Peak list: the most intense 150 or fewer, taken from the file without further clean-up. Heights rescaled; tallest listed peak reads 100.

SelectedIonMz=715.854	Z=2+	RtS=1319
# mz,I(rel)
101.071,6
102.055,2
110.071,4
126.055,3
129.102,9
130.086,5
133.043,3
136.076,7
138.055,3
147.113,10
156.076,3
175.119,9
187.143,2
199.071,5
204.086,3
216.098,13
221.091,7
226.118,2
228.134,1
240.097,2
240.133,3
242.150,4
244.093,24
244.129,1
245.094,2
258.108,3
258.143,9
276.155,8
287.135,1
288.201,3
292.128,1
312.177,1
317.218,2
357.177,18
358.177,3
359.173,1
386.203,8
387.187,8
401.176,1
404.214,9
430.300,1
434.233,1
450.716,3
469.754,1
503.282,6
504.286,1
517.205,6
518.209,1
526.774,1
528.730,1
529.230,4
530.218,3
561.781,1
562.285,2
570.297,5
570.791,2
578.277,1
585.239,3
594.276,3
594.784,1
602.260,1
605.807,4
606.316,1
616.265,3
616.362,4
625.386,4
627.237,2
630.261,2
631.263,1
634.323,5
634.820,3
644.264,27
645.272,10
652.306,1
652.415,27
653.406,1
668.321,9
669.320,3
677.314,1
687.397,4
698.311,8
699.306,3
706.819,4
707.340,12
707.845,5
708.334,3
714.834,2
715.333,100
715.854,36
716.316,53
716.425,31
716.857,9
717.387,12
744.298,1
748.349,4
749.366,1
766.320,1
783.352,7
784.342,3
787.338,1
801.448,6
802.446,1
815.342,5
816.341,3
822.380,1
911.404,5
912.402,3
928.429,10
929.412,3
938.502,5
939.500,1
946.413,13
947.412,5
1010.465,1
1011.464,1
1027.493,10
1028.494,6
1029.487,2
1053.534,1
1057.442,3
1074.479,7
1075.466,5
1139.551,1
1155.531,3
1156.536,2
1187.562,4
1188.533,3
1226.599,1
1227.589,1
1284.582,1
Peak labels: 147.113 -> y1 +K, 276.155 -> y2 +E, 404.214 -> y3 +Q, 503.282 -> y4 +V, 616.362 -> y5 +L, 687.397 -> y6 +A, 801.448 -> y7 +N, 938.502 -> y8 +H, 469.754 -> y8++, 526.774 -> y9++ +N, 570.297 -> y10++ +S, 605.807 -> y11++ +A, 634.323 -> y12++ +G, 221.091 -> b2 +YG, 292.128 -> b3 +A, 630.261 -> b6 +SNH, 744.298 -> b7 +N, 815.342 -> b8 +A, 928.429 -> b9 +L, 1027.493 -> b10 +V, 1155.531 -> b11 +Q, 578.277 -> b11++, 1284.582 -> b12 +E, 129.102 -> y1-H2O, 130.086 -> y1-NH3, 258.143 -> y2-H2O, 386.203 -> y3-H2O, 387.187 -> y3-NH3, 561.781 -> y10-NH3++, 911.404 -> b9-NH3, 1010.465 -> b10-NH3, 707.340 -> precursor-NH3++, 715.854 -> precursor++, 216.098 -> int. GAS, 357.177 -> int. VQE, 101.071 -> Imm-Q, 102.055 -> Imm-E, 110.071 -> Imm-H, 136.076 -> Imm-Y, 358.177 -> int. VQE iso1, 504.286 -> y4 iso1, 631.263 -> b6 iso1, 634.820 -> y12++ iso1, 707.845 -> precursor-NH3++ iso1, 802.446 -> y7 iso1, 816.341 -> b8 iso1, 912.402 -> b9-NH3 iso1, 939.500 -> y8 iso1, 1011.464 -> b10-NH3 iso1, 1028.494 -> b10 iso1, 1156.536 -> b11 iso1
Proposed peptides:
- YGASNHNALVQEK, 99%
Elemental formula: C61H95N19O21
Calculated monoisotopic mass: 1429.6950 Da
Bonds covered: 12 of 12
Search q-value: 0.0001
Source protein: Median body protein (GL50803_0016343, A8BER9)
Order taken from the database: none

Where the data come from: The sample under study is from Giardia lamblia ATCC 50803. Sample conditions: material: trophozoite cells; medium: TYI-S-33; strain: WB-C6; genotype: parental, metronidazole sensitive. The sample was digested using trypsin. Tandem mass spectra were obtained on Q Exactive Plus by means of HCD fragmentation.